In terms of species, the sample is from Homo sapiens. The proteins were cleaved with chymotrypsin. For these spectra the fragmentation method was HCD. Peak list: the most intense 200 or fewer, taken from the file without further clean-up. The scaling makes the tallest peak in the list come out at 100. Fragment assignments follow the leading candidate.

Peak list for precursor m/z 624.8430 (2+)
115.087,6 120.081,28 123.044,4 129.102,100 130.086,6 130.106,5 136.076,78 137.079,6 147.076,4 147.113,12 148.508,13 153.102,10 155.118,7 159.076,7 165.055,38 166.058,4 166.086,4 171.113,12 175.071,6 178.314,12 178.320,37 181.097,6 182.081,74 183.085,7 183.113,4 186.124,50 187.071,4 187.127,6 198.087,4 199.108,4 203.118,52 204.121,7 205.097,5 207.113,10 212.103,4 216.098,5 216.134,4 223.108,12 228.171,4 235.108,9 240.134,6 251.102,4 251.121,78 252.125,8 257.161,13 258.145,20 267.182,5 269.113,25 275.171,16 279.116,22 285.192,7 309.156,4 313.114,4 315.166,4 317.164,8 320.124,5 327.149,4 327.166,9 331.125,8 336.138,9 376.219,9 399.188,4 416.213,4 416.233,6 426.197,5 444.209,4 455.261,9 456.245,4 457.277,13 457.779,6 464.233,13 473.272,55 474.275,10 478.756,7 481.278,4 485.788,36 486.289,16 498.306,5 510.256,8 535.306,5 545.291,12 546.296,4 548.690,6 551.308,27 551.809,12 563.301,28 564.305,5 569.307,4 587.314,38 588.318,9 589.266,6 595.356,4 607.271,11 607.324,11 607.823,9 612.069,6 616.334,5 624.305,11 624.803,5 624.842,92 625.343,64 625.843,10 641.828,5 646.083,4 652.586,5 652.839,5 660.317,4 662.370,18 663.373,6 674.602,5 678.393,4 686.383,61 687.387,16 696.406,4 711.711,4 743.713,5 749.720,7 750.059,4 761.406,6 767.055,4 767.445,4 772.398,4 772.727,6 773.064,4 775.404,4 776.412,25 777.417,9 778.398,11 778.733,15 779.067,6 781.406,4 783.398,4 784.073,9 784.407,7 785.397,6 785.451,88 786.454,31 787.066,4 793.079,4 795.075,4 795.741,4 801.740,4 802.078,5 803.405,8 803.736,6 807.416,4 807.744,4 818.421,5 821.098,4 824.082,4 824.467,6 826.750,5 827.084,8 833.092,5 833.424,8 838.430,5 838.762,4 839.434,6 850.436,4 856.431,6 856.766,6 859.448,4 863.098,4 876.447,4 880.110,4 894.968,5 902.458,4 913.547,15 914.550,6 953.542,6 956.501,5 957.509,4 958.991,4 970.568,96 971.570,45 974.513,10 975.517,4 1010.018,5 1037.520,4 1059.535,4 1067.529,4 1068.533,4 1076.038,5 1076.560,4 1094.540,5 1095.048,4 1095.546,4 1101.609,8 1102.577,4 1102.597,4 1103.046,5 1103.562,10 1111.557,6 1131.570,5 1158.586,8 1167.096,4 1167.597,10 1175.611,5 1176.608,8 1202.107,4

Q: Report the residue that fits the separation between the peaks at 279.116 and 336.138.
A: Subtraction gives 57.022, which matches the residue mass of glycine (G) (57.021).

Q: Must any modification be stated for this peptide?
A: No modification to report.

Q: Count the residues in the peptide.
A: 11 residues long.

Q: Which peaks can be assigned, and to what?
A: Imm-F (120.081); y1-H2O (129.102); y1-NH3 (130.086); y1-H2O iso1 (130.106); y1 (147.113); int. PT-CO (171.113); int. PT-H2O (181.097); int. GK (186.124); int. GK iso1 (187.127); int. PT (199.108); int. NP (212.103); int. KV (228.171); a2 (251.121); a2 iso1 (252.125); y2-H2O (257.161); y2-NH3 (258.145); y2 (275.171); b2 (279.116); int. GKV (285.192); int. PTQ-H2O (309.156); int. MGK (317.164); int. PTQ (327.166); b3 (336.138); y3 (376.219); int. MGKV (416.233); y4-H2O (455.261); y4-NH3 (456.245); y8++ (457.277); y8++ iso1 (457.779); b4 (464.233); y4 (473.272); y4 iso1 (474.275); b9-H2O++ (478.756); y9++ (485.788); y9++ iso1 (486.289); a5 (535.306); b5-H2O (545.291); b5-H2O iso1 (546.296); y10++ (551.308); y10++ iso1 (551.809); b5 (563.301); b5 iso1 (564.305); y5-H2O (569.307); y5 (587.314); y5 iso1 (588.318); p-NH3++ (616.334); p++ (624.842); p++ iso1 (625.343); p++ iso2 (625.843); b6 (662.370); b6 iso1 (663.373); y6 (686.383); y6 iso1 (687.387); y7-H2O (767.445); b7 (776.412); b7 iso1 (777.417); y7 (785.451); y7 iso1 (786.454); b8-NH3 (856.431); y8 (913.547); y8 iso1 (914.550); y9-NH3 (953.542); b9-H2O (956.501); b9-H2O iso1 (957.509); y9 (970.568); y9 iso1 (971.570); b9 (974.513); b9 iso1 (975.517); y10 (1101.609); b10 (1102.577)

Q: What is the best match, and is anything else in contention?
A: {"FMGKVVNPTQK": 0.99}

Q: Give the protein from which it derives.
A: Alpha-1-antitrypsin (SERPINA1, P01009), residues 408 to 418.